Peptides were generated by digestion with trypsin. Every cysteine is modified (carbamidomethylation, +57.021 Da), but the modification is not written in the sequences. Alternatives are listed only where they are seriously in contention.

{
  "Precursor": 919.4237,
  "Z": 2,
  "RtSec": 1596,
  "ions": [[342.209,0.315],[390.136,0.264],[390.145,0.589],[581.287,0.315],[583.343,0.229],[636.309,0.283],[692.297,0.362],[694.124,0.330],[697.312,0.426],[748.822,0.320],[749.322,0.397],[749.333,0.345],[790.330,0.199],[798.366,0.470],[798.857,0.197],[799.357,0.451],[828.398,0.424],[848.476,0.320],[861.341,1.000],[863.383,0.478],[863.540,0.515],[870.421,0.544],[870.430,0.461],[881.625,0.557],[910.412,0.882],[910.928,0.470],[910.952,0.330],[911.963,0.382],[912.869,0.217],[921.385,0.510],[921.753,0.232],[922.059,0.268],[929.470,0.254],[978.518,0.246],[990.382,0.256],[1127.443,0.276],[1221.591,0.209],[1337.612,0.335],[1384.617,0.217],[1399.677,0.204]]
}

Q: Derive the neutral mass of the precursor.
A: The expression (m/z − 1.00728) × 2 evaluates to 1836.833 Da.

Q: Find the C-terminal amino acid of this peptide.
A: Lysine, written K.

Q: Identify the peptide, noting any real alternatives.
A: IEVLQQHENEDIY(ph)K
Chance of being right: 99%

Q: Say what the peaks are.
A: 342.209 b3 | 390.145 y2 | 583.343 b5 | 748.822 y11^2+ | 749.322 y11^2+ 13C | 798.366 y12^2+ | 848.476 b7 | 861.341 y6 | 870.430 precursor-H3PO4^2+ | 910.412 precursor-H2O^2+ | 990.382 y7 | 1127.443 y8